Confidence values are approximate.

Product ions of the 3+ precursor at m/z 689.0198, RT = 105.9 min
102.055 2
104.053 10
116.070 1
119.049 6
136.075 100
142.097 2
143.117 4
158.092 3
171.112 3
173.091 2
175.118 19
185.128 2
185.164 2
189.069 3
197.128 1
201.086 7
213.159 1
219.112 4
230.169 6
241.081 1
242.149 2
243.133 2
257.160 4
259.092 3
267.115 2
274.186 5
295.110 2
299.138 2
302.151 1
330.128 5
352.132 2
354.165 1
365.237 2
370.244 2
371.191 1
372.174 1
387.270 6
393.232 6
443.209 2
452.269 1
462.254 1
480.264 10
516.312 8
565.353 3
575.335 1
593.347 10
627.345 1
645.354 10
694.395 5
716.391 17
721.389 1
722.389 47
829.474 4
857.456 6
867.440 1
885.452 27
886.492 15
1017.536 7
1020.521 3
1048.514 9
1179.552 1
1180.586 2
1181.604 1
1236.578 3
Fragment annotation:
175.118	y1 +R
274.186	y2 +V
387.270	y3 +L
516.312	y4 +E
645.354	y5 +E
716.391	y6 +A
829.474	y7 +L
886.492	y8 +G
1017.536	y9 +M
393.232	b1 +[+229.1629]-Y
480.264	b2 +S
593.347	b3 +L
722.389	b4 +E
885.452	b5 +Y
1048.514	b6 +Y
1179.552	b7 +M
1236.578	b8 +G
158.092	y1-NH3
257.160	y2-NH3
370.244	y3-NH3
627.345	y5-H2O
462.254	b2-H2O
575.335	b3-H2O
867.440	b5-H2O
365.237	a1
452.269	a2
565.353	a3
694.395	a4
857.456	a5
1020.521	a6
143.117	int. GL-CO
171.112	int. GL
173.091	int. AE-CO
185.128	int. LA
185.164	int. LV-CO
189.069	int. MG
201.086	int. AE
213.159	int. LV
241.081	int. EE-H2O
242.149	int. GLA
243.133	int. LE
259.092	int. EE
267.115	int. YM-CO
295.110	int. YM
302.151	int. MGL
330.128	int. AEE
352.132	int. YMG
354.165	int. EEL-H2O
371.191	int. GLAE
372.174	int. EEL
443.209	int. LAEE
102.055	imm E
104.053	imm M
136.075	imm Y
230.169	cleaved tag
Candidates:
#1 [+229.1629]-YSLEYYMGLAEELVR, 99%
Elemental formula: C92[13C]4H146N19[15N]O28S; Monoisotopic mass: 2064.0441 Da; Mass error: -3.1 ppm; Backbone bonds with an ion: 14 of 14; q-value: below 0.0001; Residues whose order the peaks leave open: none

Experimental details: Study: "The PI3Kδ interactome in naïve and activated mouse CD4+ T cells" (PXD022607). The sample analysed here came from Mus musculus. Affinity purification of biotin-tagged PI3K p110δ from primary mouse CD4+ T cells, compared with control purifications from BirA-only mice, identifies the p110δ interactome. Purifications from unstimulated and TCR-stimulated cells were compared, and the interactome of naïve CD4+ T cells was compared with that of IL-2-expanded T cell blasts. Three independent experiments were TMT10plex-labelled and pooled. Experimental condition: material: CD4+ T cell blasts; extract: streptavidin affinity purification; mixed: p110δ-AviTag vs control pull-down, unstimulated vs TCR-stimulated. Protease for the digest: trypsin. Data were collected with HCD fragmentation on Q Exactive Plus.